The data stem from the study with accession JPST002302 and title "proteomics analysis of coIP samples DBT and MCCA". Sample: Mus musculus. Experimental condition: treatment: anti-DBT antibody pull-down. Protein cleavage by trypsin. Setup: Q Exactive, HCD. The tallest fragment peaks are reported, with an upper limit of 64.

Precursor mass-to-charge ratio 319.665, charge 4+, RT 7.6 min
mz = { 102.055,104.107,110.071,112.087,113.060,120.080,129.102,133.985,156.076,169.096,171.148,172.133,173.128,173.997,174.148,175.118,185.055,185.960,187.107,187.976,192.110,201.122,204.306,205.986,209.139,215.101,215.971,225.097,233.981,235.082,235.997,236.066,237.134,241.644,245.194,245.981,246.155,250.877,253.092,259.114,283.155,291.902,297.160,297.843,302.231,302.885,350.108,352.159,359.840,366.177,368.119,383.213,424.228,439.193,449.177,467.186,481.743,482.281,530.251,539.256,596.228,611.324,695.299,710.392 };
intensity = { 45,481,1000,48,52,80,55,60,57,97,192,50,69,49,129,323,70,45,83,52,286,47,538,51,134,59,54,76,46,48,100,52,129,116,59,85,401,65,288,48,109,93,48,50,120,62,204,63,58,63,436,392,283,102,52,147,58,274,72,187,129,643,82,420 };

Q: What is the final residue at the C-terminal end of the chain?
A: The residue is arginine (R).

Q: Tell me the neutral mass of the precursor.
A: 1274.631 Da, calculated as (m/z − 1.00728) × 4.

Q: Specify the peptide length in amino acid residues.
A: Number of residues: 11.

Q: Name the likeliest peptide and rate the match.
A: VVDDHVEVHAR (prob. 0.99)

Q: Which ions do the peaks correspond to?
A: immonium H at 110.071, y5 at 611.324, internal DDH at 368.119, y6 at 710.392, y2 at 246.155, y3 at 383.213, y1 at 175.118, internal DH at 253.092, y3^2 at 192.110, y7^2 at 424.228, y4 at 482.281, a2 at 171.148, y9^2 at 539.256, internal VDDH at 467.186, internal HV-CO at 209.139, internal HV at 237.134, y4^2 at 241.644, y7^3 at 283.155, internal VD-CO at 187.107, internal DH-CO at 225.097, y9-H2O^2 at 530.251, internal DHV at 352.159, internal HVE at 366.177, internal VD at 215.101, y8^2 at 481.743, y9^3 at 359.840, y5-H2O^2 at 297.160, immonium R-NH3 at 112.087, immonium E at 102.055

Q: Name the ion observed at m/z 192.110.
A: It is y3^2 at m/z 192.110: the last 3 residues (HAR), charge 2+.

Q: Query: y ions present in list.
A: y1, y2, y3, y4, y5, y6, y7, y8 and y9.